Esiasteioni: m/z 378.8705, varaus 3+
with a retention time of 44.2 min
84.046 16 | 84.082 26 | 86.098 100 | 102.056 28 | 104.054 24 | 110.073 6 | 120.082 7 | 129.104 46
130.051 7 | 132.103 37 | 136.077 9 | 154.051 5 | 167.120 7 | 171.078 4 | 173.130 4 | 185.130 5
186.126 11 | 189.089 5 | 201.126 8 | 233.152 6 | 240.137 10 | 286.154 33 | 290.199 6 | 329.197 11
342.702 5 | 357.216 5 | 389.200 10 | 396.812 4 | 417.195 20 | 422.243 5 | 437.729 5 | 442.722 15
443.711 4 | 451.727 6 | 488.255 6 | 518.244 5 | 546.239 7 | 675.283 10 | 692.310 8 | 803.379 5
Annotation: y_1 (132.103), y_2 (233.152), y_6+++ (240.137), b_2 (286.154), b_3 (417.195), b_4 (546.239), b_5 (675.283), b_6 (803.379), b_7++ (451.727), b_7-H2O++ (442.722), a_3 (389.200), a_4 (518.244), int. VT-CO (173.130), int. VT (201.126), int. EKV (357.216), imm(E-H2O) (84.046), imm(K-NH3) (84.082), imm(L/I) (86.098), imm(E) (102.056), imm(M) (104.054)
First choice: REMEEKVTL [very high, 99%]
Chemical formula: C47H83N13O17S; Error: +12.9 ppm; Cleavages seen: 7 of 8; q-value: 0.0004; Protein match: Serine/threonine-protein kinase Nek9 (NEK9, Q8TD19); Protein positions: 313-321; Organism: Homo sapiens; Residues whose order the peaks leave open: R1-E2

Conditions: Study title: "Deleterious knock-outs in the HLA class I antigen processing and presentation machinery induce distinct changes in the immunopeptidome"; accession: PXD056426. Sample organism: Homo sapiens. Sample conditions: strain: HAP1; material: cultured cells; extract: HLA class I immunopeptides (W6/32 immunoprecipitation). Prep note: protease digestion skipped. The instrument was Q Exactive HF, and the fragmentation method was HCD.